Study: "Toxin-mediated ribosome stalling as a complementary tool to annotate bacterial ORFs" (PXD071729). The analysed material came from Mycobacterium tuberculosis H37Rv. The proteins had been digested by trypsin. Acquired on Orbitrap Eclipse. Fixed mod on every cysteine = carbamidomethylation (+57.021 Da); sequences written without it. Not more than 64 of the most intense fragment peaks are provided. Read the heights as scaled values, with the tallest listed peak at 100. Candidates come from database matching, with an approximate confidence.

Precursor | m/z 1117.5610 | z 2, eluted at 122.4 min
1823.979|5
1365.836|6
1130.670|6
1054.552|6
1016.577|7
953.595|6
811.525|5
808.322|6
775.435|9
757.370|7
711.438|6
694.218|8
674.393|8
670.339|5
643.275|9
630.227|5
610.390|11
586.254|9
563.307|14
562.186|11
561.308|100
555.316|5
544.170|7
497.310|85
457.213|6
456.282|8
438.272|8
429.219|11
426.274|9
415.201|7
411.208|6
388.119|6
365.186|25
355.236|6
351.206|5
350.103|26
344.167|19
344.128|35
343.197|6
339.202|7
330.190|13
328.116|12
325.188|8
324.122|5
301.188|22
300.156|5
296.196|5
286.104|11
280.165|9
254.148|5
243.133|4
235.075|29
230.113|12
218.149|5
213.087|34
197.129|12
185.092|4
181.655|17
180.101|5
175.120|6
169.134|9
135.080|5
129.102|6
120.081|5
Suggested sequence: M(ox)SDPDMIEGIIAAVTIPVM(ox)AK (high, 90%)
Modified residues: oxidation on M1 and oxidation on M19
Mass error: +1.4 ppm
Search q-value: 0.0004
Protein's organism: Mycobacterium tuberculosis
Observed mass: 2233.107 Da
Stretches of unproven order: M1-S2, P4-D5, M6-I11, A12-V14, P17-V18, A20-K21
Assignments:
* 129.102 = y1-H2O
* 218.149 = y2
* 235.075 = b2
* 286.104 = b3-CH4SO
* 300.156 = int(IEG)
* 301.188 = y3-CH4SO
* 328.116 = int(DPD)
* 343.197 = int(AAVT)
* 344.128 = int(PDM)
* 344.167 = int(PVM(ox))
* 350.103 = b3
* 355.236 = int(GIIA)
* 365.186 = y3
* 415.201 = int(PVM(ox)A)
* 457.213 = int(PDMI)
* 497.310 = y5-CH4SO
* 544.170 = b5-H2O
* 561.308 = y5
* 562.186 = b5
* 586.254 = int(PDMIE)
* 610.390 = y6-CH4SO
* 643.275 = int(PDMIEG)
* 674.393 = y6
* 711.438 = y7-CH4SO
* 775.435 = y7
* 1016.577 = y10